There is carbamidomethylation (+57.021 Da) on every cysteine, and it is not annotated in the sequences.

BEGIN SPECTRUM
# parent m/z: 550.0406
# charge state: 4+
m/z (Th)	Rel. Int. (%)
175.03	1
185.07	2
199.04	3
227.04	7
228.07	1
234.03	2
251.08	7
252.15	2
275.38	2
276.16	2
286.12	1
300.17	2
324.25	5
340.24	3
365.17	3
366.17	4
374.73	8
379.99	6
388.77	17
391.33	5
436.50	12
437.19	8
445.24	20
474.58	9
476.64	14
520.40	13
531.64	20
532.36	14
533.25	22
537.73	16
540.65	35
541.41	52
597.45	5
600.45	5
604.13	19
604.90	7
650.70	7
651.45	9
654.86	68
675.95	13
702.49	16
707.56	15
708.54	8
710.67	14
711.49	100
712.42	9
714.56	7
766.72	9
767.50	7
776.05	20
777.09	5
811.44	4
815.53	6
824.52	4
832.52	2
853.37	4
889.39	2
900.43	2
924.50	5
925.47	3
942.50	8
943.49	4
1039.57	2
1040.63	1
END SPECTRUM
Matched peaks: 604.13 [y10++]; 654.86 [y11++]; 437.19 [y11+++]; 711.49 [y12++]; 776.05 [y13++]; 824.52 [y14++]; 251.08 [b2+]; 365.17 [b3+]; 324.25 [b6++]; 388.77 [b7++]; 889.39 [b8+]; 445.24 [b8++]; 766.72 [b14++]; 815.53 [y14-H2O++]; 532.36 [b5-H2O+]; 533.25 [b5-NH3+]; 702.49 [b13++ or y12-H2O++]
First choice: IHNANPELTDGQIQAMLR[Label:13C(6)15N(4)]R[Label:13C(6)15N(4)]
Confidence: very high
Mods: a heavy SILAC label on R18 and a heavy SILAC label on R19; Chemical formula: C79[13C]12H153N23[15N]8O29S; Monoisotopic mass: 2196.1337 Da; Intensity explained: 48%; Backbone bonds with an ion: 8 of 18; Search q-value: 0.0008; Taxon: Homo sapiens; Order not fixed by the main ion series: I1-H2, A4-N5, D10-Q14, A15-R19

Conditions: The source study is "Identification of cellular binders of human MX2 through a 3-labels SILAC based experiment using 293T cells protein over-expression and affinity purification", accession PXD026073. Sample organism: Homo sapiens. Recorded for this sample: strain: 293T; material: cell lysate; extract: streptavidin affinity purification. The proteins underwent trypsin digestion. The instrument in this experiment was LTQ Orbitrap Velos. Low-resolution MS/MS; allow 0.5 m/z on fragment masses.